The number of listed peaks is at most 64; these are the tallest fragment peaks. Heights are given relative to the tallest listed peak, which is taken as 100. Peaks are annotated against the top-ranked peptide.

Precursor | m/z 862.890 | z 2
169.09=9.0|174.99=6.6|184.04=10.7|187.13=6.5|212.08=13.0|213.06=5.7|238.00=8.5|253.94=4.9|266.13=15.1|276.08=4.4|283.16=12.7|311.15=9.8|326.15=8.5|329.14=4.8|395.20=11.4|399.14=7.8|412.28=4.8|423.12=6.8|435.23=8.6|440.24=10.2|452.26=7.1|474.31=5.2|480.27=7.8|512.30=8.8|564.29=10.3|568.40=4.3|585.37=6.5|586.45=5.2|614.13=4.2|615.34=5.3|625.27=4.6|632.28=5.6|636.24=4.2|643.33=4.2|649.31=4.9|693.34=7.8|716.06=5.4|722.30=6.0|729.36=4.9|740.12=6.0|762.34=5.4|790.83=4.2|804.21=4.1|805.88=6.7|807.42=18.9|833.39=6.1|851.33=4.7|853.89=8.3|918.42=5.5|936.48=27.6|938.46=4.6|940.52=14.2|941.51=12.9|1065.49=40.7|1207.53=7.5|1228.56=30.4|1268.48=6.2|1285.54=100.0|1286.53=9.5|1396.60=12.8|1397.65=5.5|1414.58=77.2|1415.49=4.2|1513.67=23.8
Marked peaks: 174.99 is y1 | 184.04 is a2 | 212.08 is b2 | 283.16 is a3 | 311.15 is b3 | 412.28 is a4 | 435.23 is y3 | 440.24 is b4 | 564.29 is y4 | 632.28 is a6 | 693.34 is y5 | 805.88 is y13^2+ | 807.42 is y6 | 853.89 is prec-H2O^2+ | 936.48 is y7 | 1065.49 is y8 | 1228.56 is y9 | 1268.48 is y10-NH3 | 1285.54 is y10 | 1286.53 is y10 isotope | 1396.60 is y11-H2O | 1414.58 is y11 | 1415.49 is y11 isotope | 1513.67 is y12
Best hit: (+57.02)-GPVEGYEENEEFLR (75%)

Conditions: Sample: Homo sapiens. The sample: strain: HEK293 Flp-In T-REx; material: whole cell lysate; medium: SILAC DMEM high glucose with 10% dialyzed FBS; time: 72 h after siRNA transfection; silac mix: TRABD siRNA versus non-targeting siRNA. Proteolysis: trypsin. How were the spectra acquired? On Orbitrap Ascend, using HCD. Fragments were measured at unit resolution, so match them within 0.5 m/z.